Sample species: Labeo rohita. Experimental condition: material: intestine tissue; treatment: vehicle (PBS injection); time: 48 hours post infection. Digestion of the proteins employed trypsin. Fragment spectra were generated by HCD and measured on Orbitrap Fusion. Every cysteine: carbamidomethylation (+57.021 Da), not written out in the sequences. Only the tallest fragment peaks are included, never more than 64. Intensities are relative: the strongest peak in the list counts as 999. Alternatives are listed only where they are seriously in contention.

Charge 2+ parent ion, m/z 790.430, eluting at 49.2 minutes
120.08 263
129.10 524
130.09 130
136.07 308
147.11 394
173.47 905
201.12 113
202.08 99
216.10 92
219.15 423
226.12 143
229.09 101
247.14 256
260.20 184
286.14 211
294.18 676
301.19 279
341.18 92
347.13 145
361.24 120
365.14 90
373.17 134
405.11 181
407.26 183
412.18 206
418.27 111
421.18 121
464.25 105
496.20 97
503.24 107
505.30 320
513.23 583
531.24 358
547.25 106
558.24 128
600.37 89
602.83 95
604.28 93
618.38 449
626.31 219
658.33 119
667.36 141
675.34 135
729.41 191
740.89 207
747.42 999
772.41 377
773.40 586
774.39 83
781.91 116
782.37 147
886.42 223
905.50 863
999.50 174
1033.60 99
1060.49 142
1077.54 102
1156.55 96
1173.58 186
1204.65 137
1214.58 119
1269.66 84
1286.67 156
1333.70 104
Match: VFEGNKPSNSIIFK
Conf.: very high
Could also be: none in contention
Modified residues: none | Calculated monoisotopic mass: 1578.8406 Da | Precursor neutral mass: 1578.845 Da | Stretches of unproven order: G4-N5, P7-S10
Labelled peaks:
120.08 263 imm F
129.10 524 y1-H2O+
130.09 130 y1-NH3+
136.07 308 ?
147.11 394 y1+
173.47 905 ?
201.12 113 ?
202.08 99 ?
216.10 92 ?
219.15 423 a2+
226.12 143 ?
229.09 101 ?
247.14 256 b2+
260.20 184 ?
286.14 211 ?
294.18 676 y2+
301.19 279 ?
341.18 92 ?
347.13 145 ?
361.24 120 ?
365.14 90 ?
373.17 134 ?
405.11 181 ?
407.26 183 y3+
412.18 206 ?
418.27 111 ?
421.18 121 ?
464.25 105 ?
496.20 97 ?
503.24 107 ?
505.30 320 ?
513.23 583 ?
531.24 358 ?
547.25 106 b5+
558.24 128 ?
600.37 89 ?
602.83 95 y11++
604.28 93 ?
618.38 449 ?
626.31 219 ?
658.33 119 ?
667.36 141 y12++
675.34 135 b6+
729.41 191 ?
740.89 207 y13++
747.42 999 ?
772.41 377 ?
773.40 586 ?
774.39 83 ?
781.91 116 precursor-NH3++
782.37 147 ?
886.42 223 ?
905.50 863 y8+
999.50 174 ?
1033.60 99 y9+
1060.49 142 b10+
1077.54 102 ?
1156.55 96 b11-NH3+
1173.58 186 b11+
1204.65 137 y11+
1214.58 119 ?
1269.66 84 ?
1286.67 156 b12+
1333.70 104 y12+